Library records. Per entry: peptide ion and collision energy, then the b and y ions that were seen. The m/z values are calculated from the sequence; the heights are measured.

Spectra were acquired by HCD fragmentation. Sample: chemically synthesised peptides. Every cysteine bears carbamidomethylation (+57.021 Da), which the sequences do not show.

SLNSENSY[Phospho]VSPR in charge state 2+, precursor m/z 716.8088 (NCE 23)
175.119 20 y1
201.123 260 b2
272.172 250 y2
315.166 190 b3
359.204 460 y3
402.198 110 b4
451.692 10 y7(2+)
458.272 230 y4
516.213 30 y8(2+)
531.241 110 b5
559.729 80 y9(2+)
616.751 999 y10(2+)
645.284 60 b6
673.293 60 y11(2+)
701.302 190 y5
732.316 30 b7
788.334 350 y6
902.377 719 y7
975.346 40 b8
1031.419 260 y8
1074.414 90 b9
1118.451 490 y9
1161.446 40 b10
1232.494 240 y10

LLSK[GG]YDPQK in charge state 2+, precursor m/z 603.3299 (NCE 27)
147.113 160 y1
227.175 290 b2
275.171 30 y2
314.207 40 b3
372.224 629 y3
446.730 50 y6(2+)
487.251 120 y4
490.246 430 y7(2+)
546.788 280 y8(2+)
556.345 50 b4
650.314 250 y5
719.409 50 b5
834.436 260 b6
892.452 150 y6
979.484 999 y7
1059.547 70 b8
1092.568 70 y8

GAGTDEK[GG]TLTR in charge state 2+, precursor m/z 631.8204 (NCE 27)
129.066 120 b2
175.119 200 y1
186.087 120 b3
276.167 280 y2
287.135 140 b4
389.251 220 y3
402.162 120 b5
488.757 110 y7(2+)
490.298 509 y4
539.280 340 y8(2+)
567.791 999 y9(2+)
603.310 390 y10(2+)
732.436 410 y5
773.342 180 b7
861.479 490 y6
874.390 90 b8
976.506 679 y7
987.474 90 b9
1134.575 250 y9

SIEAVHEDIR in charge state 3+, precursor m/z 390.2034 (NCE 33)
175.119 150 y1
201.123 70 b2
288.203 999 y2
335.169 430 y5(2+)
384.704 80 y6(2+)
403.230 80 y3
420.222 50 y7(2+)
484.743 50 y8(2+)
532.273 190 y4
669.331 260 y5
768.400 60 y6
839.437 20 y7

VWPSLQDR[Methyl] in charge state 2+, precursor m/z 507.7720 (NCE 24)
189.135 20 y1
286.155 360 b2
365.198 799 y6(2+)
432.220 10 y3
458.238 70 y7(2+)
545.304 20 y4
632.336 40 y5
711.382 10 b6
729.389 999 y6

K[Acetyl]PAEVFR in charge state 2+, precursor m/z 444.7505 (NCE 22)
175.119 50 y1
268.166 140 b2
322.187 40 y2
339.203 100 b3
359.698 350 y6(2+)
421.256 100 y3
468.245 60 b4
550.298 130 y4
567.314 40 b5
621.336 460 y5
714.382 30 b6
718.388 999 y6

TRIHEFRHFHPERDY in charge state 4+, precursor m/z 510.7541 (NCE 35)
182.081 120 y1
254.653 60 b4(2+)
258.156 70 b2
297.108 30 y2
319.174 50 b5(2+)
340.156 829 y5(2+)
359.862 20 b8(3+)
371.240 30 b3
408.685 50 y6(2+)
408.884 10 b9(3+)
453.209 120 y3
454.571 80 b10(3+)
468.558 180 y10(3+)
470.759 220 b7(2+)
508.299 110 b4
539.289 300 b8(2+)
550.749 20 y8(2+)
557.259 40 y12(3+)
582.252 290 y4
594.953 30 y13(3+)
612.823 450 b9(2+)
620.312 20 b14(3+)
628.800 10 y9(2+)
637.342 210 b5
679.305 999 y5
681.352 400 b10(2+)
702.334 30 y10(2+)
766.855 40 y11(2+)
816.363 30 y6
940.511 20 b7

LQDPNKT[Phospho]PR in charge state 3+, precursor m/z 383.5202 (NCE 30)
175.119 130 y1
242.150 90 b2
272.172 999 y2
291.144 20 y4(2+)
348.165 30 y5(2+)
357.177 70 b3
396.692 280 y6(2+)
453.186 20 y3
454.205 40 y7(2+)
581.281 40 y4
695.324 60 y5
792.376 70 y6

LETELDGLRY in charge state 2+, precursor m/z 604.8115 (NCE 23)
182.081 999 y1
243.134 440 b2
338.182 30 y2
344.182 90 b3
473.224 100 b4
483.748 140 y8(2+)
508.288 130 y4
514.275 360 b9(2+)
586.308 70 b5
623.315 240 y5
736.399 240 y6
865.441 140 y7
966.489 729 y8
1095.532 70 y9

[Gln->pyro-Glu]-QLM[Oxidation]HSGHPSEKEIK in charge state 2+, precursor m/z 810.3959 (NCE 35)
147.113 330 y1
260.197 589 y2
372.159 180 b3
389.239 180 y3
509.218 260 b4
517.334 240 y4
552.232 70 b10(2+)
596.250 240 b5
616.280 250 b11(2+)
624.820 140 y11(2+)
646.377 90 y5
653.271 180 b6
680.801 519 b12(2+)
698.338 549 y12(2+)
733.409 80 y6
737.343 230 b13(2+)
790.330 519 b7
830.462 999 y7
967.521 140 y8
1024.542 250 y9
1103.458 80 b10
1111.574 350 y10
1231.552 60 b11
1248.633 70 y11
1360.595 70 b12